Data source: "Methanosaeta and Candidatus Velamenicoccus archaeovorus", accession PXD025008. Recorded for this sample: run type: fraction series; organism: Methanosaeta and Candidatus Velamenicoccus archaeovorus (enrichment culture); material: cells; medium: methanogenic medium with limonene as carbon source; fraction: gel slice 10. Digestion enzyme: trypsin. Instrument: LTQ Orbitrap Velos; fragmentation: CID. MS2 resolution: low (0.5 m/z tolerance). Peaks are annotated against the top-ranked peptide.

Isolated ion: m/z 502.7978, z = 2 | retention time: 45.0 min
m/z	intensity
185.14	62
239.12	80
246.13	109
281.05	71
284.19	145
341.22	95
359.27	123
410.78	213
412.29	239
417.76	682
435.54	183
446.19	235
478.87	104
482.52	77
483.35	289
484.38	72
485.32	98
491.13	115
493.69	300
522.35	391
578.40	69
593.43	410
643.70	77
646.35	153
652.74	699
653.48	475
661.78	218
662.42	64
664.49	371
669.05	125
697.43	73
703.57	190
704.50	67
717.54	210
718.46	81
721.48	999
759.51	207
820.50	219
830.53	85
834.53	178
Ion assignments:
246.13,y2
284.19,b3
341.22,b4
359.27,y3
412.29,b5
417.76,y8^2+
483.35,b6
484.38,b6 isotope
493.69,parent-H2O^2+
522.35,y4
593.43,y5
646.35,b7
664.49,y6
721.48,y7
759.51,b8
830.53,b9
834.53,y8
Top candidate: GLIGAAYLAR (99%)
Molecular formula: C46H77N13O12 | Monoisotopic mass: 1003.5815 Da | Order taken from the database: G1-L2